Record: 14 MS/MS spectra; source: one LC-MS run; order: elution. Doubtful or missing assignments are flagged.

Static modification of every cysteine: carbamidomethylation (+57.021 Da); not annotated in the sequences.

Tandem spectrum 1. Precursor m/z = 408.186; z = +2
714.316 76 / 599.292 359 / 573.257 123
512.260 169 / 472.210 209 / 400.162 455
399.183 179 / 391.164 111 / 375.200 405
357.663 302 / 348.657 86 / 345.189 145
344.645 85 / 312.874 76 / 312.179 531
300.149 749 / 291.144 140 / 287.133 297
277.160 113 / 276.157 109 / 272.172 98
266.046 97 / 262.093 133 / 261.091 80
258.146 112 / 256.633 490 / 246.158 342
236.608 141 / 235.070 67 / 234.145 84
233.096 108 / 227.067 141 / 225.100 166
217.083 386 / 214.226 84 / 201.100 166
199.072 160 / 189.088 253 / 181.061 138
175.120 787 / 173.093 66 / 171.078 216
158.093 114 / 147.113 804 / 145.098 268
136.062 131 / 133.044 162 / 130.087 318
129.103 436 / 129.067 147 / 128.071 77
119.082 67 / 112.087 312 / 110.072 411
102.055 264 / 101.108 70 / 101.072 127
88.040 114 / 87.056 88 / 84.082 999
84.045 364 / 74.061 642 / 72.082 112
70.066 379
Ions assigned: y(1) +R at 175.120, y(2) +A at 246.158, y(3) +E at 375.200, y(4) +H at 512.260, y(4)^2 at 256.633, y(5) +S at 599.292, y(5)^2 at 300.149, y(6) +D at 714.316, y(6)^2 at 357.663, b(2) +TD at 217.083, y(1)-NH3 at 158.093, y(5)-H2O^2 at 291.144, y(6)-H2O^2 at 348.657, b(2)-H2O at 199.072, a(1) at 74.061, a(2) at 189.088, precursor-H2O^2 at 399.183, imm(E-H2O) at 84.045, imm(D) at 88.040, imm(E) at 102.055, imm(H) at 110.072, imm(R-NH3) at 112.087
Peptide candidates:
1) TDSHEAR (very high)
Calculated monoisotopic mass: 814.3569 Da; Explained intensity: 46%; Backbone bonds with an ion: 6 of 6; Source protein: Ribosomal RNA-processing protein 8 (RRP8, O43159)

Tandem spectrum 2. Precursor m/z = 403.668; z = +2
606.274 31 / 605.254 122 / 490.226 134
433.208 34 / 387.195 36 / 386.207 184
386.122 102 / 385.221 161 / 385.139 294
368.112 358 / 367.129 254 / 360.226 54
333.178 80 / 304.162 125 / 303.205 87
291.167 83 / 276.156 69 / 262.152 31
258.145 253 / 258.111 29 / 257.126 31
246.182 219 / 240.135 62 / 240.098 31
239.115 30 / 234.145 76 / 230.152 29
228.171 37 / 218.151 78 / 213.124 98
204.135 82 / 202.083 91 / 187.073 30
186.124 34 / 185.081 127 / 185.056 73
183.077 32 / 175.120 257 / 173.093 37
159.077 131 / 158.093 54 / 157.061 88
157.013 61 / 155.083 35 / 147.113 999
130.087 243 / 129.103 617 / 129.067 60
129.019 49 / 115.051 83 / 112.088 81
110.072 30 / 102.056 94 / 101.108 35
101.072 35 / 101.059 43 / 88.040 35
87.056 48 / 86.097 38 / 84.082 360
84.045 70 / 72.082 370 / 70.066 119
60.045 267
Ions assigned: y(1) +R at 175.120, y(2) +E at 304.162, y(3) +E at 433.208, y(4) +G at 490.226, y(5) +D at 605.254, b(2) +SN at 202.083, y(1)-NH3 at 158.093, b(2)-NH3 at 185.056, a(1) at 60.045, imm(E-H2O) at 84.045, imm(N) at 87.056, imm(D) at 88.040, imm(E) at 102.056, imm(R-NH3) at 112.088
Peptide candidates:
1) SNDGEER (high)
Calculated monoisotopic mass: 805.3202 Da; Explained intensity: 19%; Backbone bonds with an ion: 5 of 6; Source protein: Sister chromatid cohesion protein PDS5 homolog A (PDS5A, Q29RF7)

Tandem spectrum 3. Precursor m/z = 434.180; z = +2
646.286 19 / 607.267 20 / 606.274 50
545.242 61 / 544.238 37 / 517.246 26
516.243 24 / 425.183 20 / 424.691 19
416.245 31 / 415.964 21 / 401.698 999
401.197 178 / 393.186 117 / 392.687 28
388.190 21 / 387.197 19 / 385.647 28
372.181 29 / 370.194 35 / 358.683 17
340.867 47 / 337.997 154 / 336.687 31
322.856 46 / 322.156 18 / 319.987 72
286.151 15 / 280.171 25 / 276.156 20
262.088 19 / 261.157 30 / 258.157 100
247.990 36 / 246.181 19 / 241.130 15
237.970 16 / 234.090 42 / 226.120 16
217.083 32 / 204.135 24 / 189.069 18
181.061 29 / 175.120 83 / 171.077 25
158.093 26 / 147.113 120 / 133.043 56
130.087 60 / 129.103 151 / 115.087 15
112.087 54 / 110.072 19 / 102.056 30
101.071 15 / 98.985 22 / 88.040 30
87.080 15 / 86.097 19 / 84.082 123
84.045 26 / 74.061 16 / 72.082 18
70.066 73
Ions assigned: y(1) +K at 147.113, y(2) +N at 261.157, y(5) +TDE at 606.274, b(2) +CT at 262.088, y(1)-H2O at 129.103, y(1)-NH3 at 130.087, y(3)-H2O at 372.181, a(1) at 133.043, a(2) at 234.090, imm(T) at 74.061, imm(E-H2O) at 84.045, imm(K-NH3) at 84.082, imm(D) at 88.040, imm(E) at 102.056
Peptide candidates:
1) CTTDENK (moderate)

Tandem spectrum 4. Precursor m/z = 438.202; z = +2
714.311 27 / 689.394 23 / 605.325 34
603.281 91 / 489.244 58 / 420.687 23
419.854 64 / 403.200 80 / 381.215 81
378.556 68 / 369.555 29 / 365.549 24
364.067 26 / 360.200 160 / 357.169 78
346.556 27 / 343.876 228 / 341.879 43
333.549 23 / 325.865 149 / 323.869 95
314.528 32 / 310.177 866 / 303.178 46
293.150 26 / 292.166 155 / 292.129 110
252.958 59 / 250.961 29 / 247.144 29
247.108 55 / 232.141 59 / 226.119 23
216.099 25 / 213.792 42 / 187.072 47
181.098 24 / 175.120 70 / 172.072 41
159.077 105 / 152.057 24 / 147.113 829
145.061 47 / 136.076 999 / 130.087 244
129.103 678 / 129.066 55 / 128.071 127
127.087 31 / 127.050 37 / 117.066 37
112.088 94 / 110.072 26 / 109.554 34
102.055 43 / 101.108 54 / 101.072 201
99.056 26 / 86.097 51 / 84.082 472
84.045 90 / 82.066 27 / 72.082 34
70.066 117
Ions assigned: y(1) +R at 175.120, y(2) +G at 232.141, y(3) +A at 303.178, y(4) +G at 360.200, y(5) +E at 489.244, y(6) +N at 603.281, b(2) +GS at 145.061, y(7)-NH3 at 714.311, y(7)-H2O^2 at 357.169, b(2)-H2O at 127.050, a(2) at 117.066, imm(E-H2O) at 84.045, imm(Q) at 101.072, imm(E) at 102.055, imm(R-NH3) at 112.088
Peptide candidates:
1) GSQNEGAGR (high)
Calculated monoisotopic mass: 874.3893 Da; Explained intensity: 15%; Backbone bonds with an ion: 7 of 8; Source protein: Apolipoprotein B receptor (APOBR, Q0VD83)

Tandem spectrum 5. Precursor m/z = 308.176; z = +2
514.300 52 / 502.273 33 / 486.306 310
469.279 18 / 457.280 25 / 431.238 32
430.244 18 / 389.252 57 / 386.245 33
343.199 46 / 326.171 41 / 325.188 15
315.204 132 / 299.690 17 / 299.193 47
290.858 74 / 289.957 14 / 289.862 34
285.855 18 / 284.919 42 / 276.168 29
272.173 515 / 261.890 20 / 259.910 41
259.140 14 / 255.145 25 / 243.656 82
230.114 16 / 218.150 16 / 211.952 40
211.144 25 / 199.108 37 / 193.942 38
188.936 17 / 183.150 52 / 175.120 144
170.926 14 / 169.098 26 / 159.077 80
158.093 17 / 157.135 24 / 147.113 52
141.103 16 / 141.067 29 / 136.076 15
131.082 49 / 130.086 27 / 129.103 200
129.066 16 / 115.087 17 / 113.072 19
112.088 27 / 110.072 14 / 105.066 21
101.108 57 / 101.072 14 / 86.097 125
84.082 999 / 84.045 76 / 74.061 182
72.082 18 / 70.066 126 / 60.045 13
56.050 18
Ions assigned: y(1) +K at 147.113, y(2) +A at 218.150, y(3) +P at 315.204, y(4) +A at 386.245, y(5) +A at 457.280, y(6) +G at 514.300, b(2) +TG at 159.077, b(3) +A at 230.114, y(1)-H2O at 129.103, y(1)-NH3 at 130.086, b(2)-H2O at 141.067, a(1) at 74.061, a(2) at 131.082, imm(P) at 70.066, imm(K-NH3) at 84.082, imm(K) at 101.108
Peptide candidates:
1) TGAAPAK (very high)
Calculated monoisotopic mass: 614.3388 Da; Explained intensity: 47%; Backbone bonds with an ion: 6 of 6; Source protein: Dihydrolipoyllysine-residue succinyltransferase component of 2-oxoglutarate dehydrogenase complex, mitochondrial (DLST, P36957)

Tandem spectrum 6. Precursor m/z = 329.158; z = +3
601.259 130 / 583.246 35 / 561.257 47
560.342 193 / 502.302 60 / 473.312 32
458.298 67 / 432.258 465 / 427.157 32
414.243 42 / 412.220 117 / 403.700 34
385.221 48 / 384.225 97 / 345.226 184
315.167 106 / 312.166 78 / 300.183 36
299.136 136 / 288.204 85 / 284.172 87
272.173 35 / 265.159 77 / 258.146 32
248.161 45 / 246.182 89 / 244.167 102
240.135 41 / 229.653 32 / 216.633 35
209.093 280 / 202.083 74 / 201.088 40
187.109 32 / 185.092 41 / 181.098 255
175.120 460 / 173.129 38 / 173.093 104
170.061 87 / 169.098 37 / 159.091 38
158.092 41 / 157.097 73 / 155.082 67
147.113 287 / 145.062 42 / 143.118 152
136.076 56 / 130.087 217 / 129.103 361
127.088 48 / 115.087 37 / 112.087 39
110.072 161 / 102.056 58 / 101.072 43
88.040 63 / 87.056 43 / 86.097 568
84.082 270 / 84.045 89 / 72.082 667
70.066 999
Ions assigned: y(1) +K at 147.113, y(2) +H at 284.172, y(5) +SDD at 601.259, y(1)-H2O at 129.103, y(1)-NH3 at 130.087, y(5)-H2O at 583.246, a(2) at 187.109, GLS-H2O internal at 240.135, GLS internal at 258.146, imm(V) at 72.082, imm(K-NH3) at 84.082, imm(L/I) at 86.097, imm(D) at 88.040, imm(H) at 110.072
Peptide candidates:
1) VDGLSDDHK (high)
Calculated monoisotopic mass: 984.4512 Da; Explained intensity: 35%; Backbone bonds with an ion: 3 of 8

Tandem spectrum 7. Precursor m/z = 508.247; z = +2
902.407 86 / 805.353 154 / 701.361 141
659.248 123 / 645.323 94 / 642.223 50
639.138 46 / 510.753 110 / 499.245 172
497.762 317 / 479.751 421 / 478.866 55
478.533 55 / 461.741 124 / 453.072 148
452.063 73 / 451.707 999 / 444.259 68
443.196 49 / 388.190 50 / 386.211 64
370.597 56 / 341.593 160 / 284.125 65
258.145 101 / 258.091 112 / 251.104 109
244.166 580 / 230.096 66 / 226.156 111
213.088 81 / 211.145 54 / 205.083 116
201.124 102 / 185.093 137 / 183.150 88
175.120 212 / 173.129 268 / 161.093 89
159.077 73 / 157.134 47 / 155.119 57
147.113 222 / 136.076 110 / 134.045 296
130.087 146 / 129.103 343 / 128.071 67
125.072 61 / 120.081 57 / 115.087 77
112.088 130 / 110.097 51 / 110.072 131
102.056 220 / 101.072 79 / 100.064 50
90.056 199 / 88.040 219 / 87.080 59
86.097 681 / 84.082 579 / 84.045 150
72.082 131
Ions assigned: y(1) +K at 147.113, y(2) +P at 244.166, y(6) at 645.323, y(7) +C at 805.353, y(8) +P at 902.407, y(8)^2 at 451.707, b(2) +IP at 211.145, y(1)-H2O at 129.103, y(1)-NH3 at 130.087, y(2)-H2O at 226.156, y(8)-NH3^2 at 443.196, a(2) at 183.150, precursor-H2O^2 at 499.245, PCNSAE internal at 659.248, imm(E-H2O) at 84.045, imm(K-NH3) at 84.082, imm(L/I) at 86.097, imm(E) at 102.056
Peptide candidates:
1) IPCNSAEPK (very high)
Calculated monoisotopic mass: 1014.4804 Da; Explained intensity: 48%; Backbone bonds with an ion: 5 of 8; Source protein: Chromosome alignment-maintaining phosphoprotein 1 (CHAMP1, Q96JM3)

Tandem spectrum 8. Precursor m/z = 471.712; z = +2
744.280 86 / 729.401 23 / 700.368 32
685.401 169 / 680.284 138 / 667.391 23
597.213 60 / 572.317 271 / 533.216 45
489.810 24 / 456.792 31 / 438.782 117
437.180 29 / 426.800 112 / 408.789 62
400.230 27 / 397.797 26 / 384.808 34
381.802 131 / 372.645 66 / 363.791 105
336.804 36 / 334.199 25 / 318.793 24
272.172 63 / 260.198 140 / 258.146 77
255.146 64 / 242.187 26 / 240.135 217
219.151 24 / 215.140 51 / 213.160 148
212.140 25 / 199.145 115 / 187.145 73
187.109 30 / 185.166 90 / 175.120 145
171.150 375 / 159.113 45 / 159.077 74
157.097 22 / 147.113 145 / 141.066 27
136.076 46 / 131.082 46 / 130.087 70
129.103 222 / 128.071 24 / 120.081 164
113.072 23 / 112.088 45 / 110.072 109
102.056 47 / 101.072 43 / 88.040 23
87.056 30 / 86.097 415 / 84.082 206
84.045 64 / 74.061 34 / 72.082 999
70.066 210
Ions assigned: y(1) +R at 175.120, y(3) +M[Oxidation]D at 437.180, y(4) +C at 597.213, y(5) +F at 744.280, y(5)^2 at 372.645, b(2) +VV at 199.145, y(4)-CH4SO at 533.216, y(5)-CH4SO at 680.284, a(2) at 171.150, imm(V) at 72.082, imm(D) at 88.040, imm(R-NH3) at 112.088, imm(F) at 120.081
Peptide candidates:
1) VVFCM[Oxidation]DR (very high)
Calculated monoisotopic mass: 941.4099 Da; Explained intensity: 35%; Backbone bonds with an ion: 4 of 6; Source protein: DnaJ homolog subfamily C member 7 (DNAJC7, Q99615)

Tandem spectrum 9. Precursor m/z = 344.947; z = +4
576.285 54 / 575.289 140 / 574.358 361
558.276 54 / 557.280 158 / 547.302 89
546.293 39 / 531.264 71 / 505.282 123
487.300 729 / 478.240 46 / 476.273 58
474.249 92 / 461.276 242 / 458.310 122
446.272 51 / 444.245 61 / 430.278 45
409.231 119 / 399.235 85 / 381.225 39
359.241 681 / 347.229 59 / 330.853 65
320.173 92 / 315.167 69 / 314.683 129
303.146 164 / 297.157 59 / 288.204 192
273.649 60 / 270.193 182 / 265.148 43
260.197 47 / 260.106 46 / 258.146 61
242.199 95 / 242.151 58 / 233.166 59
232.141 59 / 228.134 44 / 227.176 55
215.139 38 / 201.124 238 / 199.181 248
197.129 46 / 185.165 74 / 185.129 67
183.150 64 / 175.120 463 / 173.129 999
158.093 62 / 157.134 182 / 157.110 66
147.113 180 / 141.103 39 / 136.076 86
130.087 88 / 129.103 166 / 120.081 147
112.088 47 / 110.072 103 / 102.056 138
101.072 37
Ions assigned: y(1) +K at 147.113, b(2) +RI at 270.193, b(3) +E at 399.235, y(1)-H2O at 129.103, y(1)-NH3 at 130.087, y(2)-NH3 at 258.146, b(3)-H2O at 381.225, a(2) at 242.199, imm(Q) at 101.072, imm(E) at 102.056, imm(H) at 110.072, imm(R-NH3) at 112.088
Peptide candidates:
1) RIEPADAHVLQK (high)
Calculated monoisotopic mass: 1375.7572 Da; Explained intensity: 14%; Backbone bonds with an ion: 3 of 11; Source protein: N-alpha-acetyltransferase 50 (NAA50, Q9GZZ1)
Further peaks fit a co-eluting peptide: YRPGTVALR [z=3] - y(1) at 175.120, y(2) at 288.204, b(2) at 320.173, y(3) at 359.241, y(4) at 458.310, b(4) at 474.249, b(5) at 575.289

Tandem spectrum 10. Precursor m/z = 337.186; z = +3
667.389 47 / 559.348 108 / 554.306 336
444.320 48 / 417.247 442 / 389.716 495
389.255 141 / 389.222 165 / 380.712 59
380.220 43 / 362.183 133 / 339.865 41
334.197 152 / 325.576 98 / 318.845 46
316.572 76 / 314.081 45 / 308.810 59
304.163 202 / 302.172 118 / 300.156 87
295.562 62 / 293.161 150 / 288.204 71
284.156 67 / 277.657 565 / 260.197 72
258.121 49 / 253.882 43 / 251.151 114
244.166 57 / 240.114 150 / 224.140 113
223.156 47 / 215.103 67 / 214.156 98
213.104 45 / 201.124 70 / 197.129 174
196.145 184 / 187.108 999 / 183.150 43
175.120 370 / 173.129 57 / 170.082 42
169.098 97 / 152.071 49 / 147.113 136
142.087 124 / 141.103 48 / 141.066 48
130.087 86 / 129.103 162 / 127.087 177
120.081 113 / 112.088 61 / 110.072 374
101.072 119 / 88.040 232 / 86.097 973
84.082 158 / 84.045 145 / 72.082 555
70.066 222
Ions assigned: y(1) +R at 175.120, y(2) +E at 304.163, y(3) +L at 417.247, y(4) +H at 554.306, y(4)^2 at 277.657, y(5) +L at 667.389, y(5)^2 at 334.197, b(2) +DV at 215.103, y(6)-H2O^2 at 389.222, y(6)-NH3^2 at 389.716, a(1) at 88.040, a(2) at 187.108, LH-CO internal at 223.156, LH internal at 251.151, imm(V) at 72.082, imm(E-H2O) at 84.045, imm(L/I) at 86.097, imm(Q) at 101.072, imm(H) at 110.072, imm(R-NH3) at 112.088
Peptide candidates:
1) DVQLHLER (very high)
Calculated monoisotopic mass: 1008.5352 Da; Explained intensity: 61%; Backbone bonds with an ion: 6 of 7; Source protein: Transcription initiation factor TFIID subunit 12 (TAF12, Q16514)

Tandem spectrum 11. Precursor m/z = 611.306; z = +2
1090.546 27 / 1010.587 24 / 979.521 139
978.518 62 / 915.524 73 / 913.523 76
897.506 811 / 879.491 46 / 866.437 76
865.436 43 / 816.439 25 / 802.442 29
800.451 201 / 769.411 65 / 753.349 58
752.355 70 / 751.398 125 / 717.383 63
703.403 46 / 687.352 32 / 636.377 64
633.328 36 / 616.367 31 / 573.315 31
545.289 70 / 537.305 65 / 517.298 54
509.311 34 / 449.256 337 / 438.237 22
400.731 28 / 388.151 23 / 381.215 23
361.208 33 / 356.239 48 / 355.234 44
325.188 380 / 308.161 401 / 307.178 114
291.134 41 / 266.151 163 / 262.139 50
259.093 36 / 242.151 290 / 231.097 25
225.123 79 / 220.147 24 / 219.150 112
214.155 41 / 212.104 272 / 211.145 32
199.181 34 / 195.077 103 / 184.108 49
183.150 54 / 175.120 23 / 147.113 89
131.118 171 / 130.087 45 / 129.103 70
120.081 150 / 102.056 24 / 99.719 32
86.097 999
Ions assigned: y(1) +K at 147.113, y(7) at 717.383, y(8) +V at 816.439, b(2) +EE at 259.093, y(1)-H2O at 129.103, y(1)-NH3 at 130.087, b(3)-H2O at 388.151, a(1) at 102.056, a(2) at 231.097, imm(L/I) at 86.097, imm(F) at 120.081
Peptide candidates:
1) EEFVEDAAALK (high)
Calculated monoisotopic mass: 1220.5925 Da; Explained intensity: 22%; Backbone bonds with an ion: 4 of 10; Source protein: Protein unc-45 homolog A (UNC45A, Q9H3U1)
Further peaks fit a co-eluting peptide: NPLPPSVGVVDK [z=2] - b(2) at 212.104, y(2) at 262.139, b(3) at 325.188, y(3) at 361.208, y(5) at 517.298, y(6) at 616.367, y(7) at 703.403, y(8) at 800.451, y(9) at 897.506, y(10) at 1010.587

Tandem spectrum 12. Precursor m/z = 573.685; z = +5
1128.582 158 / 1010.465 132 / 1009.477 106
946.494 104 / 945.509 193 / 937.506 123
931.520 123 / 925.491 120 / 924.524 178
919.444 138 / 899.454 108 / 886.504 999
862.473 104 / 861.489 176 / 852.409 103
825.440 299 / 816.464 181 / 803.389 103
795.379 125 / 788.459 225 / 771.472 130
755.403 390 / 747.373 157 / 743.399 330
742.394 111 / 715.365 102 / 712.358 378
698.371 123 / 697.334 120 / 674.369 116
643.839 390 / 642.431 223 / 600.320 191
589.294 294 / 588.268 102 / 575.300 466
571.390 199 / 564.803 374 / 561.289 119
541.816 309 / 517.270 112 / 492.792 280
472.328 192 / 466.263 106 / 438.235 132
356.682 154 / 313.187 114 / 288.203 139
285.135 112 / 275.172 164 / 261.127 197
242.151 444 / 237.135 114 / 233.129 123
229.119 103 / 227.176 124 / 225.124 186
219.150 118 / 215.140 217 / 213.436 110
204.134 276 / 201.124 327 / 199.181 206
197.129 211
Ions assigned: y(2) +GK at 204.134, y(3) +A at 275.172, y(4) +Y at 438.235, y(5) +H at 575.300, y(6) +H at 712.358, y(6)^2 at 356.682, y(7) +I at 825.440, y(10)^2 +GFV at 564.803, y(11)^2 +A at 600.320, y(12)^2 +S at 643.839, b(2) +LQ at 242.151, b(3) +A at 313.187, b(2)-NH3 at 225.124, b(5)-NH3 at 466.263
Peptide candidates:
1) LQAAVGTHEHFNSWSAGFVIHHYAGK (high)
Calculated monoisotopic mass: 2863.3943 Da; Explained intensity: 29%; Backbone bonds with an ion: 11 of 25; Source protein: Unconventional myosin-If (MYO1F, O00160)

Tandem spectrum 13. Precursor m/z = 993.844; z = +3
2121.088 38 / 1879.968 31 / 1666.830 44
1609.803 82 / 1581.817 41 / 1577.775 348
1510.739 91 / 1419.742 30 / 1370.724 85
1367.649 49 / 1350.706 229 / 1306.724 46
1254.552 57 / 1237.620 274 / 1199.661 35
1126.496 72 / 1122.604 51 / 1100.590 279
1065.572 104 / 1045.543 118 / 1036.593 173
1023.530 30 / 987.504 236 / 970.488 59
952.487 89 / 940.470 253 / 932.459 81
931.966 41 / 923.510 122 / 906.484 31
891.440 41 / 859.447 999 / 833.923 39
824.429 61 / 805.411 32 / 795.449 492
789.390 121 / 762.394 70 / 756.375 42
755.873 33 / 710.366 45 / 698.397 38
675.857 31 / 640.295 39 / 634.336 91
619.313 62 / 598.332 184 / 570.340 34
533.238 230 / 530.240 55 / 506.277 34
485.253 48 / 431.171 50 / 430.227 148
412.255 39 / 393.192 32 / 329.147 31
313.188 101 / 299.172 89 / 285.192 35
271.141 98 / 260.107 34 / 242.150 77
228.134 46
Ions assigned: y(3) +M[Oxidation]AR at 393.192, y(4) +I at 506.277, y(6) +GA at 634.336, y(8) +GA at 762.394, y(9) +P at 859.447, y(9)^2 at 430.227, y(10) +Q at 987.504, y(11) +L at 1100.590, y(12) +V at 1199.661, y(14) +GN at 1370.724, b(3) +DVN at 329.147, b(5) +LR at 598.332, b(7) +PE at 824.429, b(8) +Q at 952.487, b(9) +L at 1065.572, b(10) +G at 1122.604, b(11) +D at 1237.620, b(11)^2 at 619.313, b(12) +I at 1350.706, b(12)^2 at 675.857, b(13) +C at 1510.739, b(13)^2 at 755.873, b(14) +V at 1609.803, b(14)^2 at 805.411, b(15) +G at 1666.830, b(15)^2 at 833.923, b(17)^2 +NV at 940.470, b(19) +LQ at 2121.088, y(8)-CH4SO at 698.397, y(9)-CH4SO at 795.449, y(10)-CH4SO at 923.510, y(10)-NH3 at 970.488, y(11)-CH4SO at 1036.593, y(14)-CH4SO at 1306.724, b(17)-NH3^2 at 931.966, a(5) at 570.340, a(14) at 1581.817, NL internal at 228.134, QL internal at 242.150, CV internal at 260.107, VGN internal at 271.141, QLG internal at 299.172, AGAI internal at 313.188, CVGN internal at 431.171, PEQLGD internal at 640.295, b(13)^2+i at 756.375
Peptide candidates:
1) DVNLRPEQLGDICVGNVLQPGAGAIM[Oxidation]AR (very high)
Calculated monoisotopic mass: 2978.5066 Da; Explained intensity: 79%; Backbone bonds with an ion: 19 of 27; Source protein: 3-ketoacyl-CoA thiolase, peroxisomal (ACAA1, P09110)

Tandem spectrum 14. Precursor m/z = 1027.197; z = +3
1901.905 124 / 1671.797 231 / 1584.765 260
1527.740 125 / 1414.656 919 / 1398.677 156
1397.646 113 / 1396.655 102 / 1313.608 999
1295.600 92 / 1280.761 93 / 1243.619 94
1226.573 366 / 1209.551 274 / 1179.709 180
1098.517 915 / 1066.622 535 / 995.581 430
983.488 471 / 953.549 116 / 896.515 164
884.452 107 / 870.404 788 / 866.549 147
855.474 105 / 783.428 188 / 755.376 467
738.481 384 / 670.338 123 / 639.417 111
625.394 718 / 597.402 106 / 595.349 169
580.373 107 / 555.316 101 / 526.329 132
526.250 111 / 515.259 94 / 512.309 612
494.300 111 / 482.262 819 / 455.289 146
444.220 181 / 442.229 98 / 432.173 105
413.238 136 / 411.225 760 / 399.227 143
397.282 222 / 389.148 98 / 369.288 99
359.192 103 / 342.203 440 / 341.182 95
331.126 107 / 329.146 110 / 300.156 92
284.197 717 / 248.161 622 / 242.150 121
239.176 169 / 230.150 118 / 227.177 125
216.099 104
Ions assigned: y(4) at 444.220, y(5) +A at 515.259, y(8) +LQV at 855.474, y(11) +CEV at 1243.619, y(11)-NH3 at 1226.573, y(12)-NH3^2 at 670.338
Peptide candidates:
1) MALDALLQEIALSEPQLCEVLQVAGPDR (low)

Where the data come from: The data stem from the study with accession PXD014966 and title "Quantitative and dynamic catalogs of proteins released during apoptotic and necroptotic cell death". The sample material stems from Homo sapiens. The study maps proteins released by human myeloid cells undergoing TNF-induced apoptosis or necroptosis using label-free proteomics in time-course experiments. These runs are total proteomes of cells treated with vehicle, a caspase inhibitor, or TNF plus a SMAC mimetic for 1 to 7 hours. Urea denaturation and sonication, DTT reduction, iodoacetamide alkylation, LysC/trypsin overnight digestion, C18 StageTip cleanup; label-free LC-MS/MS on Orbitrap instruments. Sample details: time: 7 h; method: label-free. Proteolysis: trypsin. Fragmentation was carried out by HCD.